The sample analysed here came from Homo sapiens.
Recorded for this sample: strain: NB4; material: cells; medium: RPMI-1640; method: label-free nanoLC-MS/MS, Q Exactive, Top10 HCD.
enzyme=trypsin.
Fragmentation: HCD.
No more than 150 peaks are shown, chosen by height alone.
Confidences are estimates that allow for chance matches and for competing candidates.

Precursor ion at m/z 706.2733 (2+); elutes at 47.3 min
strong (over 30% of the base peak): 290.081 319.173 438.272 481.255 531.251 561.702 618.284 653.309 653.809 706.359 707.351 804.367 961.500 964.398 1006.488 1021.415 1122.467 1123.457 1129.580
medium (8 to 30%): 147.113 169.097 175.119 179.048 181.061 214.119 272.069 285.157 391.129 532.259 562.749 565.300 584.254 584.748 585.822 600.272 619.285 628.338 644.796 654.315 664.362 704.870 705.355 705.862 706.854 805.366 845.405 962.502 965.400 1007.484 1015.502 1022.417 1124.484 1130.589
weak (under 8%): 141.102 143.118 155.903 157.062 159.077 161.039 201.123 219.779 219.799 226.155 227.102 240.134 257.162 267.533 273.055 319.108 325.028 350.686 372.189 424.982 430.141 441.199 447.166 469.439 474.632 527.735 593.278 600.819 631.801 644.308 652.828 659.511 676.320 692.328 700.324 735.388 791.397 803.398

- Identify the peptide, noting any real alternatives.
  #1 C(cam)Q(deam)TGC(cam)WSPDGSR: 0.99

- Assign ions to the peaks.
  1122.467 y10, 618.284 y6, 1021.415 y9, 531.251 y5, 804.367 y7, 319.173 y3, 290.081 b2, 964.398 y8, 1022.417 y9 isotope, 805.366 y7 isotope, 619.285 y6 isotope, 175.119 y1, 272.069 b2-H2O, 532.259 y5 isotope, 965.400 y8 isotope, 391.129 b3, 600.272 y6-H2O, 319.108 internal-TGC(cam), 273.055 b2-NH3, 430.141 b4-H2O